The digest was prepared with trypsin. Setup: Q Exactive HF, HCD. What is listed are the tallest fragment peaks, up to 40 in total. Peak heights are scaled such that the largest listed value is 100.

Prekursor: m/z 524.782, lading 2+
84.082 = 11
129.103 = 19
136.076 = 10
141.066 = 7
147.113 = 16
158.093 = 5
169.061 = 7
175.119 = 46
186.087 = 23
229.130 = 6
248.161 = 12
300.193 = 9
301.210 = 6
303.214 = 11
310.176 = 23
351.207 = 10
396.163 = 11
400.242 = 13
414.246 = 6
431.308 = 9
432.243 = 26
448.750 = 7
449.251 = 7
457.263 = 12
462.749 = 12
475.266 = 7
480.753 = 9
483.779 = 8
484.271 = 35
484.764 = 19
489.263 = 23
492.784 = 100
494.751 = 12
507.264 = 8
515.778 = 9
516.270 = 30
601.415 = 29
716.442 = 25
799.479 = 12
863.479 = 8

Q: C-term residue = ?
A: Arginine (R)

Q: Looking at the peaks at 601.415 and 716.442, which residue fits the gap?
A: The match is aspartate (D): gap 115.027, residue mass 115.027.

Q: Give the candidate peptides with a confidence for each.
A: ANM[+15.9949]DGLKKR
Estimated probability: 99%

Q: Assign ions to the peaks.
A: y1 (175.119) | y2 (303.214) | y3 (431.308) | y5 (601.415) | y5++ (301.210) | y6 (716.442) | y7 (863.479) | y7++ (432.243) | y8++ (489.263) | b2 (186.087) | y7-CH4SO (799.479) | y7-CH4SO++ (400.242) | y8-CH4SO++ (457.263) | y8-NH3++ (480.753) | b2-NH3 (169.061) | a2 (158.093) | precursor-CH4SO++ (492.784) | precursor-H2O++ (515.778) | precursor-NH3++ (516.270) | K-NH3 immonium (84.082)